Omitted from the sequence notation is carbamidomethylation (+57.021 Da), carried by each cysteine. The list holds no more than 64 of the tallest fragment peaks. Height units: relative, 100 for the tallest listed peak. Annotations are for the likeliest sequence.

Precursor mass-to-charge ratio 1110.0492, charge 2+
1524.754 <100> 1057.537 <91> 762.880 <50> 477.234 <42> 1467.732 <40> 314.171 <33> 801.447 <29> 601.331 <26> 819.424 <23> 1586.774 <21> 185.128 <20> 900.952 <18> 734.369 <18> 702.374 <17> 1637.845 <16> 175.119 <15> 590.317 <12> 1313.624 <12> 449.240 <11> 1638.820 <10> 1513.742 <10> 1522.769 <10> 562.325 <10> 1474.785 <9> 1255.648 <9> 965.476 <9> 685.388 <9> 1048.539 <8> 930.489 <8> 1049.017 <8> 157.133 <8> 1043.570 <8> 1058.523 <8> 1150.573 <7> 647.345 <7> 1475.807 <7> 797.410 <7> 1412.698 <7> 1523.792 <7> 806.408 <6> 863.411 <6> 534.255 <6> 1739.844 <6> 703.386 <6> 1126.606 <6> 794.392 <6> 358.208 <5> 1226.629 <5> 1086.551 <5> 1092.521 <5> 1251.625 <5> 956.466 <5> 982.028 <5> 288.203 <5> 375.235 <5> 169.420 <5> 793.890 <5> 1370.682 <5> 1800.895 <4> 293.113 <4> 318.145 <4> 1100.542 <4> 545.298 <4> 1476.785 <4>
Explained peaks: no ion series assigned
Peptide: not identified
Observed mass: 2218.084 Da

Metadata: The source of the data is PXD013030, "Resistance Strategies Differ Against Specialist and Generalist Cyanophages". Experimental condition: organism: Synechococcus; treatment: cyanophage infection. The protease here was trypsin. Instrument: Q Exactive (fragmentation by HCD).